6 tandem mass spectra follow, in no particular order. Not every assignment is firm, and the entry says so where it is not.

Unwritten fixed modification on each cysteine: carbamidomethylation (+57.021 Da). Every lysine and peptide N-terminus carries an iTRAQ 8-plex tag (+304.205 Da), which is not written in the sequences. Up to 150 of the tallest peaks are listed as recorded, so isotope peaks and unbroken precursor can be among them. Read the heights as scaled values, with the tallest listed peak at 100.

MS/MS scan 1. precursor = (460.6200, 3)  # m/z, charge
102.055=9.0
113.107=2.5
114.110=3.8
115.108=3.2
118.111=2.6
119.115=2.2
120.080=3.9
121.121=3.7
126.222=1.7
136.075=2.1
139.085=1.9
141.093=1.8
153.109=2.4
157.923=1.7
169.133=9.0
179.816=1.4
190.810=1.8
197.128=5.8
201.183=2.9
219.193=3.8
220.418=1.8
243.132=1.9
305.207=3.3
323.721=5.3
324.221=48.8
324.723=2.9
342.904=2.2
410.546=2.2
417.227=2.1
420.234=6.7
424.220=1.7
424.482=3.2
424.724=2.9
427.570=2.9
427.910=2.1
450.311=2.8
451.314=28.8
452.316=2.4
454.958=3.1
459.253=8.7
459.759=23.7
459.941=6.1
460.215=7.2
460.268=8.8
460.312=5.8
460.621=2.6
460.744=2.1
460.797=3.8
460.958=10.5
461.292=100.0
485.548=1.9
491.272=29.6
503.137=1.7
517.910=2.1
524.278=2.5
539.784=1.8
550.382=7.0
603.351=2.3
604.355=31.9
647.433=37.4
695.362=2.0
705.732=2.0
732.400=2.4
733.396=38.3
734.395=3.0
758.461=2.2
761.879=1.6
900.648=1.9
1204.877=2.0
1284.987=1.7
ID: DALEPVK [probable]
From protein: Cytochrome c peroxidase, mitochondrial (PTTT1_LOCUS30244, A0A8J9S9V9)
Annotated peaks: 451.314: y1; 550.382: y2; 647.433: y3; 324.221: y3^2; 420.234: b1; 491.272: b2; 604.355: b3; 733.396: b4; 758.461: y4-18; 169.133: internal PV-28; 197.128: internal PV; 243.132: internal LE; 102.055: imm E; 305.207: tag ion; 113.107: tag reporter; 114.110: tag reporter; 115.108: tag reporter; 118.111: tag reporter; 119.115: tag reporter; 121.121: tag reporter; 324.723: y3^2+i; 452.316: y1+i; 734.395: b4+i

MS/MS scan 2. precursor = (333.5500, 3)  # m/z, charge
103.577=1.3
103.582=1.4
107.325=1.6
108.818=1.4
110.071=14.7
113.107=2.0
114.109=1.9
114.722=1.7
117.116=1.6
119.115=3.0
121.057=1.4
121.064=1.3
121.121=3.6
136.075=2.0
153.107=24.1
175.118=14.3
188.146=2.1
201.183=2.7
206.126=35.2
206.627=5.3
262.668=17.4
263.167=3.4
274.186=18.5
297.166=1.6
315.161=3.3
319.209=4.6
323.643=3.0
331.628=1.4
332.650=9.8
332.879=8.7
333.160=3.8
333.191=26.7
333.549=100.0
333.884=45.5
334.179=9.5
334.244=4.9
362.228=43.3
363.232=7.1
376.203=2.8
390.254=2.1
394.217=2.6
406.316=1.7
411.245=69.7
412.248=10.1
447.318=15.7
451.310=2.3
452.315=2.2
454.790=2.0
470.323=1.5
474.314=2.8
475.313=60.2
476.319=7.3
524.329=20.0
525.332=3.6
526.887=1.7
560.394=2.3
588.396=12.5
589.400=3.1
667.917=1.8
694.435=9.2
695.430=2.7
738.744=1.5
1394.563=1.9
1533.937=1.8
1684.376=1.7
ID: no reliable match

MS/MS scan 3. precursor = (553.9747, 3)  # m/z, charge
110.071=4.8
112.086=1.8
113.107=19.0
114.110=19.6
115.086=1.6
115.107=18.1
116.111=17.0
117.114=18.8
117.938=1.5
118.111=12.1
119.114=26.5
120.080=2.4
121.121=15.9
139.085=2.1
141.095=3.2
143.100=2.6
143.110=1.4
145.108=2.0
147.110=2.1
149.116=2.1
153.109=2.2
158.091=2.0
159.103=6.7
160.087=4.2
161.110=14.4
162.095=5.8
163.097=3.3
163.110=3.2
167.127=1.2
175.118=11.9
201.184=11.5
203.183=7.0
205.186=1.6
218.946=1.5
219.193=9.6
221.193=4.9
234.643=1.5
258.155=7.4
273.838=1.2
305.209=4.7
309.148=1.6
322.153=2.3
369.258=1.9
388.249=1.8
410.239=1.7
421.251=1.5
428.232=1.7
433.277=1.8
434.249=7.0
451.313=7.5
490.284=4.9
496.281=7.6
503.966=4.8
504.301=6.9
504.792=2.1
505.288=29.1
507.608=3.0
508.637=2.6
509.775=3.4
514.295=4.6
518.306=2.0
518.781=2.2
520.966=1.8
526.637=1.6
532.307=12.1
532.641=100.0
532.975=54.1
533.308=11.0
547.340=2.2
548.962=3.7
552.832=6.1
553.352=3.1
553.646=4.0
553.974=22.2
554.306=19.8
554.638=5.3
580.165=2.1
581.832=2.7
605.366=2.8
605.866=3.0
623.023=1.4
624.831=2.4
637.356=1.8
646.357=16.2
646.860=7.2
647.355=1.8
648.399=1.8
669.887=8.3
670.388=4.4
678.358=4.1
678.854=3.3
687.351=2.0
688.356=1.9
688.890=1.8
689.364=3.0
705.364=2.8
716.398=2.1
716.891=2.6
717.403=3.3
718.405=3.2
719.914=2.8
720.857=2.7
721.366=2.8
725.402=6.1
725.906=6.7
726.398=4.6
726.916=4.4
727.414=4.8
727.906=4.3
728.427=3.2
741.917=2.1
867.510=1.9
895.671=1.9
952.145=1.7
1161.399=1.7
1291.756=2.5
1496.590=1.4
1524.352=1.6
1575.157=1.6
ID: ELTEKEM[+15.9949]R [likely]
Annotated peaks: 175.118: y1; 322.153: y2; 434.249: b1; 547.340: b2; 605.366: b5^2; 669.887: b6^2; 158.091: y1-17; 258.155: y2-64; 532.641: parent-64^3; 553.974: parent^3; 112.086: imm R-17; 305.209: tag ion; 113.107: tag reporter; 114.110: tag reporter; 115.107: tag reporter; 116.111: tag reporter; 117.114: tag reporter; 118.111: tag reporter; 119.114: tag reporter; 121.121: tag reporter; 532.975: parent-64^3+i; 533.308: parent-64^3+2i; 554.306: parent^3+i; 554.638: parent^3+2i; 605.866: b5^2+i; 670.388: b6^2+i

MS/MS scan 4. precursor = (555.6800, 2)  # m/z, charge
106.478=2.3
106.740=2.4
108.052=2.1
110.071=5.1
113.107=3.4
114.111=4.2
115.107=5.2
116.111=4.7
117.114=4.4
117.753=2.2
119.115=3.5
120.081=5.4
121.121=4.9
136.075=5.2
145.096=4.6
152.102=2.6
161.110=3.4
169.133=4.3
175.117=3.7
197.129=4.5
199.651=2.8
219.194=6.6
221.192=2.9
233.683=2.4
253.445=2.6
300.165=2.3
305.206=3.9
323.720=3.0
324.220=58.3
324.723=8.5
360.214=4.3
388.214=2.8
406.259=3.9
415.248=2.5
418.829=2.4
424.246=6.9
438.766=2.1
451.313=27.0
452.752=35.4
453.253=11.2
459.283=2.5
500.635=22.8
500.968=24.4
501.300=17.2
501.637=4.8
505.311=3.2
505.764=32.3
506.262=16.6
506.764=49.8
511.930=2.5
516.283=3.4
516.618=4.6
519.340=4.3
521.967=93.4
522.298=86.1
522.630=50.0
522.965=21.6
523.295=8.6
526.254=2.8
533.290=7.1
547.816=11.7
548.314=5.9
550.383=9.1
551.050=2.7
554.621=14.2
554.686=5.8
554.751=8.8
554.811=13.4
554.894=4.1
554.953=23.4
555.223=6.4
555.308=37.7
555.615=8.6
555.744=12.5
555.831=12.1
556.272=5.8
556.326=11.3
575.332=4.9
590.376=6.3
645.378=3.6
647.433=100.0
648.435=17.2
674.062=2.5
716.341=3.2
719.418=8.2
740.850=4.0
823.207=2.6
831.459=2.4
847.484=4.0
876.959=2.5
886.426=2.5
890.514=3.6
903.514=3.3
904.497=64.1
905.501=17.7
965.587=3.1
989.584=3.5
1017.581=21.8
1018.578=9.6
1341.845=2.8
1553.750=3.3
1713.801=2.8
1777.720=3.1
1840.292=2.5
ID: unidentified

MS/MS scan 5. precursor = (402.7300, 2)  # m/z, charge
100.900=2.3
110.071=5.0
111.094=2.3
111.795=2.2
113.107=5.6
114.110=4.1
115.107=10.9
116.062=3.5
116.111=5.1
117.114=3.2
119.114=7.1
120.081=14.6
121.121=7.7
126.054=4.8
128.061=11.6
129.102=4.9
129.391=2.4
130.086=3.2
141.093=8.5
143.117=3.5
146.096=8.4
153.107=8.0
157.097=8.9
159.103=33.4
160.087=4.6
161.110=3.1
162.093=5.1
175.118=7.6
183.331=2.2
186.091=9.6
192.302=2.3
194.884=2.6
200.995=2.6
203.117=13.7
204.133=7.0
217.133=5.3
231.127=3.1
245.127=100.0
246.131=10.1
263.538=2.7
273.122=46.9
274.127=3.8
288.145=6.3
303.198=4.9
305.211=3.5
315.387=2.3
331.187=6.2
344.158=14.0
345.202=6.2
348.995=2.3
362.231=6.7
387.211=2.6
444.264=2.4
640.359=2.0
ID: unidentified

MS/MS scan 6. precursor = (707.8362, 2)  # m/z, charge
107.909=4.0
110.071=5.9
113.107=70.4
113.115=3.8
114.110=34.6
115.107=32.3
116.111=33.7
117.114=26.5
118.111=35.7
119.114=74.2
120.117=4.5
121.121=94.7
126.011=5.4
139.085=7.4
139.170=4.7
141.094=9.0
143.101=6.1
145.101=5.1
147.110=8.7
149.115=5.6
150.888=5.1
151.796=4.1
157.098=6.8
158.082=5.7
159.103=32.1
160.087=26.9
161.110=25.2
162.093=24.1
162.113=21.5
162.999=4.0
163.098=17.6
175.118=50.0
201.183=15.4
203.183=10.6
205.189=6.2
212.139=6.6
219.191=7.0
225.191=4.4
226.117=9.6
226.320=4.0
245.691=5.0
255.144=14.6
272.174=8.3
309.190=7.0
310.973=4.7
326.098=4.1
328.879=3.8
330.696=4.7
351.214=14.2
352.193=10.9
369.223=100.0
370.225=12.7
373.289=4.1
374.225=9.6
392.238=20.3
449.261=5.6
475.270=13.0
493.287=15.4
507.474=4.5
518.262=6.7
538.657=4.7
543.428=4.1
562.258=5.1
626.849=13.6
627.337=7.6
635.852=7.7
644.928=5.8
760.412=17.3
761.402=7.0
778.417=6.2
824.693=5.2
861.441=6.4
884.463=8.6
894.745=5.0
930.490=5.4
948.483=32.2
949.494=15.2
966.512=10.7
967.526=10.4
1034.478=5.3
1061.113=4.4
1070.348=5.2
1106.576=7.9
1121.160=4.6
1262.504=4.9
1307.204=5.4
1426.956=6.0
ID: STPQM[+15.9949]T[+79.9663]PPR [possible]
Annotated peaks: 175.118: y1; 272.174: y2; 369.223: y3; 392.238: b1; 493.287: b2; 255.144: y2-17; 351.214: y3-18; 352.193: y3-17; 475.270: b2-18; 948.483: b6-98; 113.107: tag reporter; 113.115: tag reporter; 114.110: tag reporter; 115.107: tag reporter; 116.111: tag reporter; 117.114: tag reporter; 118.111: tag reporter; 119.114: tag reporter; 120.117: tag reporter; 121.121: tag reporter; 370.225: y3+i; 949.494: b6-98+i

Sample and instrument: The sample derives from Phaeodactylum tricornutum. The peptides come from proteins digested with trypsin. Mass spectrometer used: LTQ Orbitrap Velos.